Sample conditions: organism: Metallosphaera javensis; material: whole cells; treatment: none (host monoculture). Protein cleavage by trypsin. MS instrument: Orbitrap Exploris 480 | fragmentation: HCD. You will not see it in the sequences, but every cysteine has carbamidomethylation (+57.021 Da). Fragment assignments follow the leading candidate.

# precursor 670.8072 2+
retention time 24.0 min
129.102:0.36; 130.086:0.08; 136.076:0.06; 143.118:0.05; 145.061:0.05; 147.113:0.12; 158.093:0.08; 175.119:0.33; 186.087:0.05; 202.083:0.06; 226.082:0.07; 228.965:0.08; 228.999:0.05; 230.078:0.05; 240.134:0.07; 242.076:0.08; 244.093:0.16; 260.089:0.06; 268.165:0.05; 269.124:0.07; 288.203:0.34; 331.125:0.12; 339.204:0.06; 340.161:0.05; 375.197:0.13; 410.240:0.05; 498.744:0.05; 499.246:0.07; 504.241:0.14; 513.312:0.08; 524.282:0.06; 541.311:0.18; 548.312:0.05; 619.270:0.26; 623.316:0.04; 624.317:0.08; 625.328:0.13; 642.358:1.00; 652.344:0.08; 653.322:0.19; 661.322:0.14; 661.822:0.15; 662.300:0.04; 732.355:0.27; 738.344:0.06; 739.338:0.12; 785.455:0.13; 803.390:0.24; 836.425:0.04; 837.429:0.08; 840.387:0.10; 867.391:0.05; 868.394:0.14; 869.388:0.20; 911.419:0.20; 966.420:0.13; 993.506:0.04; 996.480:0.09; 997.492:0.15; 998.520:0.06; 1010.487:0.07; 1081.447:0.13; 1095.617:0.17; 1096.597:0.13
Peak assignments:
175.119  y1 +R
375.197  y3 +EA
739.338  y6 +SNY
840.387  y7 +T
911.419  y8 +A
1010.487  y9 +V
260.089  b3 +DSG
331.125  b4 +A
966.420  b10
158.093  y1-NH3
242.076  b3-H2O
662.300  p-NH3++
136.076  Imm-Y
Proposed peptides:
* DSGAVATSNYEAR - very strong, 99%
Mods: none
Elemental formula: C54H85N17O23
Mass error: -0.4 ppm
Explained intensity: 19%
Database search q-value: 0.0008
Measured neutral mass: 1339.600 Da
Order taken from the database: D1-G3, S8-Y10, E11-A12